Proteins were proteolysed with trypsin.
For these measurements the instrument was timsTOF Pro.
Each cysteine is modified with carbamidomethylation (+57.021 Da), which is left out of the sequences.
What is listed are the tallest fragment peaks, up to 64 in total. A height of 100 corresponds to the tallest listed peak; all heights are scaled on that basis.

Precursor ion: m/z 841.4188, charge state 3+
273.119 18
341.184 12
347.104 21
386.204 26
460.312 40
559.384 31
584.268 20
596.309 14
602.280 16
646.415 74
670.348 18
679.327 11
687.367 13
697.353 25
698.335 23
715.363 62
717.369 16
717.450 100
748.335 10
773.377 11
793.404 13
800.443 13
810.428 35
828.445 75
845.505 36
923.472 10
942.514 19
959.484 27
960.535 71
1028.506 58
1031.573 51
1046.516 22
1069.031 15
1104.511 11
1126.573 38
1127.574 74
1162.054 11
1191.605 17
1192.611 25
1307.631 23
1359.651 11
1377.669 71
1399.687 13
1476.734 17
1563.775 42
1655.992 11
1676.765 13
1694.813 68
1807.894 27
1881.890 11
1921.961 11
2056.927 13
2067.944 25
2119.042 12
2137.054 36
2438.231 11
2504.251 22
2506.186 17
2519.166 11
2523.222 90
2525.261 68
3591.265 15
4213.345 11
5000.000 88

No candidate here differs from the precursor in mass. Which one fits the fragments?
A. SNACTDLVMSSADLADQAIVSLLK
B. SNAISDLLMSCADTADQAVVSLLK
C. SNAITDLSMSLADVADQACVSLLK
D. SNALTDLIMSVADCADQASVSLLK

Answer D: SNALTDLIMSVADCADQASVSLLK. Per candidate, the matched b and y ions number 3 for A, 6 for B, 9 for C and 23 for D.

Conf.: 0.99
Explained peaks: {"y7": 717.450, "b8": 828.445, "y6": 646.415, "b11-H2O": 1127.574, "y9": 960.535, "y13": 1377.669, "y16": 1694.813, "b7": 715.363, "b10-H2O": 1028.506, "y10": 1031.573, "y15": 1563.775, "y4": 460.312, "y8": 845.505, "y20": 2137.054, "b8-H2O": 810.428, "y5": 559.384, "b9": 959.484, "y17": 1807.894, "b4": 386.204, "b7-H2O": 697.353, "y11+i": 1192.611, "b7-NH3": 698.335, "b10": 1046.516, "int(ADC)": 347.104, "b6-H2O": 584.268, "y9-H2O": 942.514, "b3": 273.119, "y14": 1476.734, "y11": 1191.605, "b6": 602.280, "y20²⁺": 1069.031, "y11²⁺": 596.309, "a7": 687.367, "y20-H2O": 2119.042, "y13-H2O": 1359.651, "y15-H2O²⁺": 773.377}